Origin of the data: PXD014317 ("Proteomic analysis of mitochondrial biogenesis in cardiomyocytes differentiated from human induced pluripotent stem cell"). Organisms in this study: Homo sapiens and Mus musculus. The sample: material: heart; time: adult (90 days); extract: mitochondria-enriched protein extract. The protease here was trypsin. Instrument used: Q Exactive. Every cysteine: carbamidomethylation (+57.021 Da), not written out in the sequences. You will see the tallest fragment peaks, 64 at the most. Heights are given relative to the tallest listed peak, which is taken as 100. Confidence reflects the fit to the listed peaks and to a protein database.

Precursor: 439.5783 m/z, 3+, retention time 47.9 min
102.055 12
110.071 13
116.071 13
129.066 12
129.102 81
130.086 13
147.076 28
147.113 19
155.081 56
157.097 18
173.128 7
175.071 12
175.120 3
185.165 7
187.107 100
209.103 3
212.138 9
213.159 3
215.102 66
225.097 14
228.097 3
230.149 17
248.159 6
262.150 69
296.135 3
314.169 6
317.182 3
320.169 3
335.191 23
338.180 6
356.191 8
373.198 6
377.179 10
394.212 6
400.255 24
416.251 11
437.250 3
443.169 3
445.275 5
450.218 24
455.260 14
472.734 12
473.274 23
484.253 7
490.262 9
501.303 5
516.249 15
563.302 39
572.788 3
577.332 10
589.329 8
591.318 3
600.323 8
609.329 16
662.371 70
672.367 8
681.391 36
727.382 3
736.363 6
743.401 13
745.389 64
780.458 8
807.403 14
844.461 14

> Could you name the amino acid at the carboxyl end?
Lysine, K.

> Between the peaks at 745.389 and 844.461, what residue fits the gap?
Gap of 99.072 observed, consistent with residue mass 99.068 for valine (V).

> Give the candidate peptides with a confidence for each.
1) VGSTKVPM(ox)TPGVK 99%

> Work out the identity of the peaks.
129.102 [a2+] | 745.389 [y7+] | 681.391 [y7-CH4SO+] | 400.255 [y4+] | 473.274 [b5+] | 147.113 [y1+] | 157.097 [b2+] | 609.329 [y12++] | 455.260 [b5-H2O+] | 844.461 [y8+] | 130.086 [y1-NH3+] | 416.251 [internal STKV] | 577.332 [y12-CH4SO++] | 600.323 [y12-H2O++] | 780.458 [y8-CH4SO+] | 373.198 [y7++] | 501.303 [y5+] | 445.275 [a5+] | 317.182 [internal STK] | 727.382 [y7-H2O+]
Probable second peptide in the scan: SSLSHAM(ox)VIDSR, 3+, precursor 440.22. Ions: 175.071 [b2+] | 175.120 [y1+] | 262.150 [y2+] | 377.179 [y3+] | 490.262 [y4+] | 589.329 [y5+] | 736.363 [y6+] | 807.403 [y7+]